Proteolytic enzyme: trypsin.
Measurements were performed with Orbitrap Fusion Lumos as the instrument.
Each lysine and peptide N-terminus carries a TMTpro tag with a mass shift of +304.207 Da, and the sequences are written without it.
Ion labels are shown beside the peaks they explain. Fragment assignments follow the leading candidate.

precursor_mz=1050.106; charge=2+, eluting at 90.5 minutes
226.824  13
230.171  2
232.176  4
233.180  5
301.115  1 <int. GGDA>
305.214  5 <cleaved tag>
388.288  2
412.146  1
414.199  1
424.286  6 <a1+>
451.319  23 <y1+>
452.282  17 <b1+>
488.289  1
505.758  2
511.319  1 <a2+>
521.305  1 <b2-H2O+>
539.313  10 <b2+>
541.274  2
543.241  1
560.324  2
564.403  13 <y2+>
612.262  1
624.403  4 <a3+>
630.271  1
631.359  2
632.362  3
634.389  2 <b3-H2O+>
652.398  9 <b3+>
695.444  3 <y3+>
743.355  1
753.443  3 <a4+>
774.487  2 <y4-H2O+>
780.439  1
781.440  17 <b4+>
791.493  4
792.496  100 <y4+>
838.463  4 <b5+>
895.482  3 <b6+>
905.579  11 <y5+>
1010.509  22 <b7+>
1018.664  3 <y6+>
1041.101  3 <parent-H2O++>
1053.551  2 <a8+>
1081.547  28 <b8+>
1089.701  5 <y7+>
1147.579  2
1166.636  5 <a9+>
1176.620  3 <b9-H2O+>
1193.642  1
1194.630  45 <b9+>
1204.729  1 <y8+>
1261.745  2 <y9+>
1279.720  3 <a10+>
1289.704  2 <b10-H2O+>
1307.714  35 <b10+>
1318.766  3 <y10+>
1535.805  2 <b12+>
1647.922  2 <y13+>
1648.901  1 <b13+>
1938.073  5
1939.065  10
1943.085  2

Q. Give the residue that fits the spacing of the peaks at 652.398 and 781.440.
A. Here the gap is 129.042, a match for glutamate (E) with its residue mass of 129.043.

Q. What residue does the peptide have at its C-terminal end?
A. Lysine (K).

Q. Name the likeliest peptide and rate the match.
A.
  FSLEGGDALIPMLK [99%]

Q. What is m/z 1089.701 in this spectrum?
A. What appears at m/z 1089.701 is y7+, namely the last 7 residues (ALIPMLK), charge 1+.

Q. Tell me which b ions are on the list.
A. b1, b2, b3, b4, b5, b6, b7, b8, b9, b10, b12 and b13.

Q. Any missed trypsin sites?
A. None were missed.